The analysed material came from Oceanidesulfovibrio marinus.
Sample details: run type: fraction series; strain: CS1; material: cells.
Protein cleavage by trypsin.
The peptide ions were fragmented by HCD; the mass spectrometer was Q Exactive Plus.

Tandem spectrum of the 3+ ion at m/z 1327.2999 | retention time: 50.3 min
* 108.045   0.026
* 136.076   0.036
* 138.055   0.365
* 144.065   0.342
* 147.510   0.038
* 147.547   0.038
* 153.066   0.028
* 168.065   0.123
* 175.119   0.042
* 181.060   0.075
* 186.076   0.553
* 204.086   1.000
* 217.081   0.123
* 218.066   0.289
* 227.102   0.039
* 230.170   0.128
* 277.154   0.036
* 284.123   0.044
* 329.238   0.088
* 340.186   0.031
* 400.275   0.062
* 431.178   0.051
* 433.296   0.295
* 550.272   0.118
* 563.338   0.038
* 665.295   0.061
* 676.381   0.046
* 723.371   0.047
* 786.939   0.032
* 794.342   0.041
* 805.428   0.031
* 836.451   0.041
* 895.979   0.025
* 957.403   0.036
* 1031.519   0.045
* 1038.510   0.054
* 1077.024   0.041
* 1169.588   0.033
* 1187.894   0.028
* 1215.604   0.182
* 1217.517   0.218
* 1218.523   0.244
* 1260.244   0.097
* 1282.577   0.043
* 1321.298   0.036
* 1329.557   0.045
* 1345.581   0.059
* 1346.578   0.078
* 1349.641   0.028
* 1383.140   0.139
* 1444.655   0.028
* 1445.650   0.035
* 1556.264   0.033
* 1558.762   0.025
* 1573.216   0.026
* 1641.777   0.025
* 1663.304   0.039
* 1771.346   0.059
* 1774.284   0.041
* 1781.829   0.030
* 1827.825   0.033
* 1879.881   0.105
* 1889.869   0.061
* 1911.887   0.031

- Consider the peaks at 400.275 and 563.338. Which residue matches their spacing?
  gap=163.063; residue=tyrosine (Y); residue mass=163.063

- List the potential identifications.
  - [+229.1629]-VAYC[+57.0215]ISDEDTMEAIAC[+57.0215]MSMK[+229.1629]PSPEEGADGK[+229.1629] (confidence 0.99)

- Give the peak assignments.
  imm Y = 136.076, tag ion = 230.170, b(1) = 329.238, b(2) = 400.275, y(2) = 433.296, b(3) = 563.338, y(5) = 676.381, b(4) = 723.371, y(11)^2 = 786.939, y(6) = 805.428, b(5) = 836.451, y(8) = 1031.519, b(7) = 1038.510, y(16)^2 = 1077.024, y(10) = 1215.604, b(9) = 1282.577, parent-18^3 = 1321.298, y(21)^2 = 1349.641, b(20)^2 = 1383.140, b(28)^2 = 1774.284, b(14) = 1827.825

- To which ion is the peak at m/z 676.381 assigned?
  The peak at m/z 676.381 belongs to y(5), i.e. the last 5 residues (GADGK), charge 1+.

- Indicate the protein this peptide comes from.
  Beta sliding clamp (DQK91_03980, A0A6P1ZNG6), residues 142 to 171.